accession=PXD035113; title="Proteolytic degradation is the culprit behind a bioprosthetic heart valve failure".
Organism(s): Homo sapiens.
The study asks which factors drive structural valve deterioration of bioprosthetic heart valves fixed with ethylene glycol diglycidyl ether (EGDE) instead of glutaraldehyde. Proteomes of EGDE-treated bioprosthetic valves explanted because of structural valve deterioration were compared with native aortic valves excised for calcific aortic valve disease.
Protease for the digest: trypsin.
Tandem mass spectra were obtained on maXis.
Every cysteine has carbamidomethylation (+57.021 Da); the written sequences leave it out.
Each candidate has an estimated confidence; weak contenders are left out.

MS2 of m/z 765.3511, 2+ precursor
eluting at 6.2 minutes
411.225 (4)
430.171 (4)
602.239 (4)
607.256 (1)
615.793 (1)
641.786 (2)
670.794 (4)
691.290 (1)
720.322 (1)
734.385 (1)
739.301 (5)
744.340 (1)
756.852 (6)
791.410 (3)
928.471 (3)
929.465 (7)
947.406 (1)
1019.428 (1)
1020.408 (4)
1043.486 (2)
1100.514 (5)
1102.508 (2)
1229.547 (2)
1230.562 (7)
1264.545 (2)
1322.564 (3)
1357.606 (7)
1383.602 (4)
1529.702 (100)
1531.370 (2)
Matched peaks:
1529.702,prec
1357.606,y12
756.852,prec-NH3++
739.301,b7
1100.514,y10
411.225,y3
670.794,y12-NH3++
602.239,b6
1383.602,b13
1020.408,b10
928.471,y8
791.410,y7
1229.547,y11
1043.486,y9
1264.545,b12-H2O
641.786,b12++
734.385,y6
Top hit: TAQEGDHGSHVYTK
Probability: 99%
Modified residues: none; Chemical formula: C64H96N20O24; Precursor mass error: -2.0 ppm; Share of listed intensity explained: 83%; Bond coverage: 11 of 13; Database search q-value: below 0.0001; Source protein: Alpha-2-macroglobulin (A2M, P01023); Location: 1134-1147; Protein's organism: Homo sapiens; Precursor neutral mass: 1528.688 Da; Order taken from the database: T1-A2, S9-H10